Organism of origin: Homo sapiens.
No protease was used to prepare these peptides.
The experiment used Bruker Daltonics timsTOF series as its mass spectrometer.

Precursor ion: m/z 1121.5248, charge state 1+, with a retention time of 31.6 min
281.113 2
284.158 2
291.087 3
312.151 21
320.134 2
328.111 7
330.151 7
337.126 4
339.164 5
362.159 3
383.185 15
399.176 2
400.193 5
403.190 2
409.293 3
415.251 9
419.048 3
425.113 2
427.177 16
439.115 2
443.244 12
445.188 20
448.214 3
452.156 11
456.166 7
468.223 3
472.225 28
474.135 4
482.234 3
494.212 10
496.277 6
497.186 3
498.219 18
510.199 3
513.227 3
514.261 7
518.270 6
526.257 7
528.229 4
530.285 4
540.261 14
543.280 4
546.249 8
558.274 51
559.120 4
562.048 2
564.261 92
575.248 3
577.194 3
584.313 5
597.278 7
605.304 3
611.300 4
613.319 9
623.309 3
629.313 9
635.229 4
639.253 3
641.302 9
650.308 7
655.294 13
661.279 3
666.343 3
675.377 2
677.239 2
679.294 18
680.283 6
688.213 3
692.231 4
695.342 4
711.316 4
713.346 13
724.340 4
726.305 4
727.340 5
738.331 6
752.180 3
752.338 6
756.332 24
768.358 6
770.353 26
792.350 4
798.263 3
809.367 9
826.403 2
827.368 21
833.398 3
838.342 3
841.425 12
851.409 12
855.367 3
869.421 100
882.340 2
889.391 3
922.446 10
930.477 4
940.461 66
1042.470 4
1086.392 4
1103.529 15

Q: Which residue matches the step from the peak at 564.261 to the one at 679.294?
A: A residue mass of 115.027, that of aspartate (D), matches the observed gap of 115.033.

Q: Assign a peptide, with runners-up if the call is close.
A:
#1 LTDIDPDVAY [near certain, 99%]

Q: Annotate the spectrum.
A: 869.421 -> b8; 564.261 -> y5; 940.461 -> b9; 558.274 -> b5; 770.353 -> b7; 312.151 -> internal-PDV; 445.188 -> internal-TDID; 679.294 -> y6; 427.177 -> internal-DPDV; 1103.529 -> parent-H2O; 383.185 -> internal-PDVA; 540.261 -> b5-H2O; 851.409 -> b8-H2O; 443.244 -> b4; 841.425 -> a8; 922.446 -> b9-H2O; 415.251 -> a4; 546.249 -> y5-H2O; 328.111 -> internal-DPD; 752.338 -> b7-H2O; 530.285 -> a5; 889.391 -> y8-H2O; 661.279 -> y6-H2O

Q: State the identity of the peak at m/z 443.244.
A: m/z 443.244 is b4: the first 4 residues (LTDI), charge 1+.

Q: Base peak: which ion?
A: At m/z 869.421 the ion is b8, which denotes the first 8 residues (LTDIDPDV), charge 1+.

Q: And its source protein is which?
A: Leukotriene A-4 hydrolase (LTA4H, P09960), residues 370 to 379.